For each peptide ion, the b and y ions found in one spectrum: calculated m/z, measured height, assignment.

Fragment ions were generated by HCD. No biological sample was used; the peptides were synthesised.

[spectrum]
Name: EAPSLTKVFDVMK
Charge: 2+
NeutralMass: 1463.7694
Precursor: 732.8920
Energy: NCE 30
质荷比,相对强度 %,归属
147.113,11,y1
201.087,6,b2
278.153,12,y2
377.222,11,y3
492.249,4,y4
498.256,1,b5
540.810,3,y9^2
584.326,6,y10^2
632.852,100,y11^2
639.317,6,y5
668.371,11,y12^2
738.385,9,y6
826.467,2,b8
866.480,10,y7
967.528,16,y8
1080.612,5,y9
1088.562,4,b10
1167.644,6,y10
1187.631,3,b11
1264.697,10,y11
1318.671,1,b12

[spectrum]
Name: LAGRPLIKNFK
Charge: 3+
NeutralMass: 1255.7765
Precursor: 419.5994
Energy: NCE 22
质荷比,相对强度 %,归属
185.128,7,b2
408.224,1,y3
536.319,3,y4
536.835,61,y9^2
555.843,1,b10^2
572.353,100,y10^2
608.388,2,b6

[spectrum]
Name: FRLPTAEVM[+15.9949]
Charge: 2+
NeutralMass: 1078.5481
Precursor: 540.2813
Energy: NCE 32
质荷比,相对强度 %,归属
166.053,82,y1
265.122,29,y2
304.177,6,b2
408.224,4,b7^2
417.261,5,b3
615.361,7,b5
663.302,1,y6
686.398,17,b6
815.441,100,b7
914.509,30,b8

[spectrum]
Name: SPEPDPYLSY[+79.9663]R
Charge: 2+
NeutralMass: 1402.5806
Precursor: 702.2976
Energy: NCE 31
质荷比,相对强度 %,归属
175.119,16,y1
185.092,32,b2
314.135,27,b3
418.149,3,y2
439.694,26,y6^2
497.208,3,y7^2
505.181,30,y3
526.214,7,b5
545.734,26,y8^2
618.265,15,y4
658.782,2,y10^2
781.328,8,y5
878.381,100,y6
993.408,7,y7
1090.460,64,y8
1219.503,3,y9

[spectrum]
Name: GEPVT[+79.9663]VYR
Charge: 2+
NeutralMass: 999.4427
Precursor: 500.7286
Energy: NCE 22
质荷比,相对强度 %,归属
187.071,8,b2
338.182,2,y2
407.697,100,y6^2
618.265,2,y4
814.386,18,y6

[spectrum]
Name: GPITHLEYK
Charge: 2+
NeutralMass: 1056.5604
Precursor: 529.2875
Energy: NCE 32
质荷比,相对强度 %,归属
147.113,100,y1
155.081,100,b2
253.640,2,b5^2
268.166,15,b3
310.176,69,y2
345.184,4,y5^2
369.213,10,b4
374.703,2,b7^2
395.708,10,y6^2
439.219,24,y3
452.250,5,y7^2
500.777,27,y8^2
506.272,9,b5
552.303,43,y4
619.356,11,b6
689.362,51,y5
748.399,32,b7
790.409,100,y6
903.493,41,y7
911.462,11,b8